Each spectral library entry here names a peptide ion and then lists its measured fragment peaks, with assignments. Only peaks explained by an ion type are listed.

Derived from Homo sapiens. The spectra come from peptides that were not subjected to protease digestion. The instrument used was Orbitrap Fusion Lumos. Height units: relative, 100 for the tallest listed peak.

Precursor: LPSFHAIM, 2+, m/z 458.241
802.3900:100 y7+
653.3392:84 b6+
540.2554:67 int. PSFHA
625.3445:46 a6+
582.3021:18 b5+
705.3375:15 y6+
469.2185:14 int. PSFH
443.2025:14 int. SFHA
738.4283:14 a7+
150.0580:14 y1+
183.1488:7 a2+
372.1654:7 int. SFH
263.1415:6 y2+
471.2375:6 y4+
635.3288:6 b6-H2O+
766.4248:5 b7+
784.3766:4 y7-H2O+
211.1438:4 b2+
209.1031:4 int. HA
618.3038:3 y5+
915.4689:3 p+
157.1332:3 int. AI-CO
554.3078:3 a5+
322.1868:2 int. HAI
110.0712:2 imm(H)
354.1545:2 int. SFH-H2O
185.1278:2 int. AI
120.0806:2 imm(F)
Match confidence: firm